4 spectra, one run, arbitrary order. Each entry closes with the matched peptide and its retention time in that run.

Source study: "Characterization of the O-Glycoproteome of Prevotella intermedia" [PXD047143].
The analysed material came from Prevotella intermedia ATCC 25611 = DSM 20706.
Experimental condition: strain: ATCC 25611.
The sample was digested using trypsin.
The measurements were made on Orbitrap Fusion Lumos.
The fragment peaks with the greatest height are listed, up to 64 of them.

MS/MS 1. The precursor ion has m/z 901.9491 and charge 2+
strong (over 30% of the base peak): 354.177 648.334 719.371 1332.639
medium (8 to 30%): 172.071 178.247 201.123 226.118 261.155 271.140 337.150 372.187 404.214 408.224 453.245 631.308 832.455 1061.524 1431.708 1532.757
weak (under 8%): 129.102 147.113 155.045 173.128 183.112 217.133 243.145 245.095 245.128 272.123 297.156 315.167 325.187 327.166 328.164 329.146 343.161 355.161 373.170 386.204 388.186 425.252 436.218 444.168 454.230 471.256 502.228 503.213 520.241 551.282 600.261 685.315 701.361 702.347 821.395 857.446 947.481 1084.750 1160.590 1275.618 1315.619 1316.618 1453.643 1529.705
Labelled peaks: 147.113 (y1 +K) | 261.155 (y2 +N) | 404.214 (y3 +E(me)) | 551.282 (y4 +F) | 648.334 (y5 +P) | 719.371 (y6 +A) | 832.455 (y7 +I) | 947.481 (y8 +D) | 1061.524 (y9 +N) | 1160.590 (y10 +V) | 1275.618 (y11 +D) | 1332.639 (y12 +G) | 1431.708 (y13 +V) | 1532.757 (y14 +T) | 172.071 (b2 +GN) | 271.140 (b3 +V) | 372.187 (b4 +T) | 471.256 (b5 +V) | 129.102 (y1-18) | 386.204 (y3-18) | 631.308 (y5-17) | 701.361 (y6-18) | 702.347 (y6-17) | 1315.619 (y12-17) | 155.045 (b2-17) | 354.177 (b4-18) | 355.161 (b4-17) | 453.245 (b5-18) | 454.230 (b5-17) | 243.145 (a3) | 173.128 (internal-VT-28) | 183.112 (internal-VT-18) | 201.123 (internal-VT) | 217.133 (internal-PF-28) | 245.128 (internal-PF) | 272.123 (internal-VGD) | 297.156 (internal-NVT-18) | 315.167 (internal-NVT) | 329.146 (internal-DVN) | 343.161 (internal-NDI) | 373.170 (internal-TVGD) | 388.186 (internal-PFE(me)) | 444.168 (internal-DVND) | 502.228 (internal-PFE(me)N) | 1316.618 (y12-17 13C)
Suggested sequence: GNVTVGDVNDIAPFE(me)NK
Estimated probability: 0.90
RT (min): 44.9

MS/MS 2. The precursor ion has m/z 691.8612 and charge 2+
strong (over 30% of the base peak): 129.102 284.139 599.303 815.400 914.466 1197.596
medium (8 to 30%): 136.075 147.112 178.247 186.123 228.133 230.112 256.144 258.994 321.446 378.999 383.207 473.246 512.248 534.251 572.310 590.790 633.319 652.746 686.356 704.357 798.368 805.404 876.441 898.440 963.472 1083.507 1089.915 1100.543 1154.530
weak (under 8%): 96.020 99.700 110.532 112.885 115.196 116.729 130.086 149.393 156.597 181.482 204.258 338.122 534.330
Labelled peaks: 230.112 (y2 +PN) | 473.246 (y4 +SR) | 572.310 (y5 +V) | 686.356 (y6 +N) | 815.400 (y7 +E) | 914.466 (y8 +V) | 1100.543 (y9 +W) | 1197.596 (y10 +P) | 599.303 (y10(2+)) | 186.123 (b2 +GK) | 798.368 (y7-17) | 590.790 (y10-17(2+)) | 256.144 (internal-PW-28) | 284.139 (internal-PW) | 383.207 (internal-PWV) | 512.248 (internal-PWVE)
Suggested sequence: GKPWVENVSRPN
Estimated probability: 0.99
RT (min): 26.4

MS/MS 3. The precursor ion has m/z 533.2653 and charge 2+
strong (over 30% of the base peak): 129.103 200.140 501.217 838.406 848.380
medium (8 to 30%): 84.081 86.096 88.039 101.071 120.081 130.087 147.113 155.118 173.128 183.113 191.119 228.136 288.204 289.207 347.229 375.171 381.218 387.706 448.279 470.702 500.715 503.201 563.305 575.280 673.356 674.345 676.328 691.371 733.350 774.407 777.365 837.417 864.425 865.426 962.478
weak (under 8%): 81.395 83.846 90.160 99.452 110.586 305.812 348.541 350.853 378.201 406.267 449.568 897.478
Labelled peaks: 147.113 (y1 +K) | 347.229 (y3 +SI) | 448.279 (y4 +T) | 563.305 (y5 +N(deam)) | 691.371 (y6 +Q) | 838.406 (y7 +M(ox)) | 228.136 (b2 +NL) | 375.171 (b3 +M(ox)) | 129.103 (y1-18) | 130.087 (y1-17) | 673.356 (y6-18) | 674.345 (y6-17) | 774.407 (y7-64) | 200.140 (a2) | 84.081 (imm(K-17)) | 86.096 (imm(L/I)) | 101.071 (imm(Q))
Suggested sequence: NLM(ox)QN(deam)TSIK
Estimated probability: 0.98
RT (min): 23.2

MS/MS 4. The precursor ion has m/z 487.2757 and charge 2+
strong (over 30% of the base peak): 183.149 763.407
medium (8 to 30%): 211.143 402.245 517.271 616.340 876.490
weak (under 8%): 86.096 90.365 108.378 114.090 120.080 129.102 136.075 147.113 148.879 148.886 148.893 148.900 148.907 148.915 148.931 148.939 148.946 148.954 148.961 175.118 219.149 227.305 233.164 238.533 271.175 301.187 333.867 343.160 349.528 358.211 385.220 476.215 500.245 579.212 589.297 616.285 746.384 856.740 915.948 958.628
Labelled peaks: 175.118 (y1 +R) | 402.245 (y3 +NI) | 517.271 (y4 +D) | 616.340 (y5 +V) | 763.407 (y6 +F) | 876.490 (y7 +I) | 211.143 (b2 +PI) | 358.211 (b3 +F) | 271.175 (y2-17) | 385.220 (y3-17) | 500.245 (y4-17) | 746.384 (y6-17) | 183.149 (a2) | 343.160 (internal-DNI) | 476.215 (internal-FVDN) | 86.096 (imm(L/I)) | 120.080 (imm(F))
Suggested sequence: PIFVDNIR
Estimated probability: 0.99
RT (min): 37.6